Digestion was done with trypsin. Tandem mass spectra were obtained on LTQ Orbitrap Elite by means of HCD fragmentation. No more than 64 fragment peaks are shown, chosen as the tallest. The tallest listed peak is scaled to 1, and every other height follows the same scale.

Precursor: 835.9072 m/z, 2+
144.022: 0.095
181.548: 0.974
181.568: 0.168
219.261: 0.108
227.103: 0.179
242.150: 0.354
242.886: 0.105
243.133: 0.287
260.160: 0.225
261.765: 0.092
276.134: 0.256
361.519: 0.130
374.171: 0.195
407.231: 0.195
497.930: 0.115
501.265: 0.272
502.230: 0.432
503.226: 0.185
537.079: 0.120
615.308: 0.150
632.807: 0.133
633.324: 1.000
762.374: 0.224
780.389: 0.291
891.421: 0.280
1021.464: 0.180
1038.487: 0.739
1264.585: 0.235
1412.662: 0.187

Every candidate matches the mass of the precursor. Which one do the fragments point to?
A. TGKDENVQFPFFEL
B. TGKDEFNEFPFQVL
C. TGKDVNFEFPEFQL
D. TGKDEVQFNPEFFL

Candidate C: TGKDVNFEFPEFQL.

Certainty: 0.99
Peak identities:
  260.160 y2
  407.231 y3
  633.324 y5
  780.389 y6
  501.265 b5
  615.308 b6
  762.374 b7
  891.421 b8
  1038.487 b9
  1264.585 b11
  242.150 y2-H2O
  243.133 y2-NH3
  1021.464 b9-NH3
  227.103 int PE
  276.134 int FQ
  374.171 int EFP
  502.230 int PEFQ